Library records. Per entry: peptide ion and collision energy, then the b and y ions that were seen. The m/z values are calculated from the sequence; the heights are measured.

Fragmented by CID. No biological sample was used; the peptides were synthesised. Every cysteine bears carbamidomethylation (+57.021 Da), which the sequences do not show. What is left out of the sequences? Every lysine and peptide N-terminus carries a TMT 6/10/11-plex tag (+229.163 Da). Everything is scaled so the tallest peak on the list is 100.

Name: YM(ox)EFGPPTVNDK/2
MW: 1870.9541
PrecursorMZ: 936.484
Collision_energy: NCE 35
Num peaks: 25
376.276 100 y1
393.234 14 b1
451.761 1 y6++
491.303 10 y2
500.287 3 y7++
540.269 6 b2
602.332 2 y9++
605.346 53 y3
669.312 30 b3
704.414 12 y4
740.371 1 y11++
805.462 4 y5
816.380 30 b4
873.401 61 b5
902.514 13 y6
970.454 2 b6
999.567 65 y7
1056.589 59 y8
1168.555 6 b8
1203.657 46 y9
1267.623 14 b9
1332.700 13 y10
1381.666 9 b10
1479.735 11 y11
1496.693 73 b11

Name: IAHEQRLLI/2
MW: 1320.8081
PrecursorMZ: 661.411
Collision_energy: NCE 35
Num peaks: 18
340.700 1 b4++
343.254 24 b1
386.240 3 y6++
404.729 5 b5++
414.291 22 b2
454.769 2 y7++
482.780 29 b6++
490.288 3 y8++
514.371 6 y4
539.322 41 b7++
551.350 21 b3
595.864 100 b8++
642.430 71 y5
680.393 61 b4
771.472 10 y6
808.451 5 b5
908.531 25 y7
979.568 49 y8

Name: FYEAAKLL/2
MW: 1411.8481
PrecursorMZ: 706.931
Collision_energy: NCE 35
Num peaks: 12
377.239 23 b1
540.302 14 b2
584.842 90 b6++
602.444 15 y3
641.384 100 b7++
669.345 38 b3
673.481 16 y4
740.382 14 b4
744.518 34 y5
811.419 13 b5
873.561 21 y6
1036.624 39 y7

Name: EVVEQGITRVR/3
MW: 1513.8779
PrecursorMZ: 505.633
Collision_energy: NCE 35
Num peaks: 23
175.119 16 y1
266.172 2 y4++
274.187 6 y2
322.714 2 y5++
351.224 6 y6++
359.213 11 b1
415.254 100 y7++
430.288 6 y3
458.281 23 b2
479.775 6 y8++
529.309 8 y9++
531.336 11 y4
557.350 39 b3
578.844 18 y10++
621.356 32 b9++
644.420 3 y5
670.890 45 b10++
686.392 75 b4
701.442 7 y6
814.451 5 b5
829.500 1 y7
871.472 12 b6
984.556 2 b7

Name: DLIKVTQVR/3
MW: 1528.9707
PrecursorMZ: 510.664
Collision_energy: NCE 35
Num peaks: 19
175.119 22 y1
274.187 6 y2
301.685 1 y5++
345.197 33 b1
402.246 4 y3
458.281 17 b2
464.815 82 b4++
480.314 13 y6++
503.294 6 y4
514.349 8 b5++
536.856 19 y7++
564.873 42 b6++
571.365 10 b3
593.398 100 y8++
602.362 9 y5
628.903 93 b7++
678.437 96 b8++
928.623 1 b4
1027.692 1 b5

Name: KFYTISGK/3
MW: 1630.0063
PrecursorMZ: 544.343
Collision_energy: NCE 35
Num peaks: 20
188.642 2 y1++
294.218 15 b1++
367.752 28 b2++
376.276 14 y1
433.297 42 y2
449.284 85 b3++
499.807 93 b4++
520.329 100 y3
522.800 14 y7++
556.349 51 b5++
587.428 7 b1
599.865 34 b6++
628.376 6 b7++
633.413 43 y4
734.497 41 b2
897.560 13 b3
998.608 5 b4
1044.593 8 y7
1111.692 3 b5
1198.724 2 b6